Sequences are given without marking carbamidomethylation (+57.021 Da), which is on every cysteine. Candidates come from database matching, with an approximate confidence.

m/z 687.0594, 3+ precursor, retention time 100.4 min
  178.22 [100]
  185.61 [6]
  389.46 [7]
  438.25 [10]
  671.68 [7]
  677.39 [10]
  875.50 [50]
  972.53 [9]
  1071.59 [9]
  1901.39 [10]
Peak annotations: y7++ (438.25) | y5+ (677.39) | y7+ (875.50) | b8+ (972.53) | b9+ (1071.59)
What it could be: {"LGMDLTK[GG]VVLPTFILER": 0.90}
Mods: a diglycine remnant of ubiquitin on K7 | Share of listed intensity explained: 41% | Bonds covered: 4 of 16 | Source protein: Oxysterol-binding protein-related protein 9 (OSBPL9, Q96SU4) | Taxon: Homo sapiens | Measured neutral mass: 2058.156 Da | Stretches of unproven order: L1-V8, P11-T12, F13-R17

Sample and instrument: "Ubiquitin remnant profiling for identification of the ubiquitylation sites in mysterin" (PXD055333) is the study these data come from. organism=Homo sapiens. Recorded for this sample: strain: HEK293T; material: cells; genotype: mysterin wild type overexpression; extract: K-ε-GG ubiquitin remnant peptide enrichment. Digested with trypsin. Instrument: Orbitrap Fusion Lumos (fragmentation by HCD).